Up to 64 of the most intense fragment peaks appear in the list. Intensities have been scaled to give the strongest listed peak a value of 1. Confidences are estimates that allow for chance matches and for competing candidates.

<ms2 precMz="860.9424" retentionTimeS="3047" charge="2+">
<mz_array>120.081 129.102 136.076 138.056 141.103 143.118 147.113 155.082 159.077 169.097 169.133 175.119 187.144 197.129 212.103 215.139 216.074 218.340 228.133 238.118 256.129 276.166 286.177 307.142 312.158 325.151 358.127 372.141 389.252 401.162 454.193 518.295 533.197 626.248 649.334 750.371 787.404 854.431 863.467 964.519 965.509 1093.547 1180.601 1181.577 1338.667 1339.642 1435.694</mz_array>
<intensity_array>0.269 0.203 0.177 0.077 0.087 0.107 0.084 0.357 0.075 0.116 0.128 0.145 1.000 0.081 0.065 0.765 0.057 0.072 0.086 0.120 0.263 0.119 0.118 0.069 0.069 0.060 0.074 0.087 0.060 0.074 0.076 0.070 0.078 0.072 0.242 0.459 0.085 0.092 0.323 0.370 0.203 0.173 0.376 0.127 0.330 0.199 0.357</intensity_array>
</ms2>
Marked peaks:
175.119 y1 +R
276.166 y2 +T
389.252 y3 +I
518.295 y4 +E
649.334 y5 +M
750.371 y6 +T
863.467 y7 +L
964.519 y8 +T
1093.547 y9 +E
1180.601 y10 +S
1338.667 y12 +GT
1435.694 y13 +P
215.139 b2 +TL
286.177 b3 +A
197.129 b2-H2O
187.144 a2
141.103 internal AP-CO
155.082 internal PG
159.077 internal GT
169.097 internal AP
238.118 internal PGT-H2O
256.129 internal PGT
Candidates:
  TLAPGTSETLTMEITR [99%]
Elemental formula: C72H125N19O27S; Calculated mass: 1719.8713 Da; Precursor error: -0.6 ppm; Bonds covered: 13 of 15; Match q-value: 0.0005; Source protein: Probable beta-glucosidase F (bglF, Q4WMU3); Protein positions: 808-823; Measured neutral mass: 1719.870 Da

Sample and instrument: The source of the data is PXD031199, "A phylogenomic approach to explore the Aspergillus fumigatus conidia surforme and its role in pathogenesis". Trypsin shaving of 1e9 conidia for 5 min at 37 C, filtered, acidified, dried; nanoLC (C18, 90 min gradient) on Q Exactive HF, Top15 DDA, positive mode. Recorded for this sample: material: conidial surface peptides (trypsin shaving); medium: potato dextrose agar. Protein digestion was performed with trypsin. Spectra from Q Exactive HF.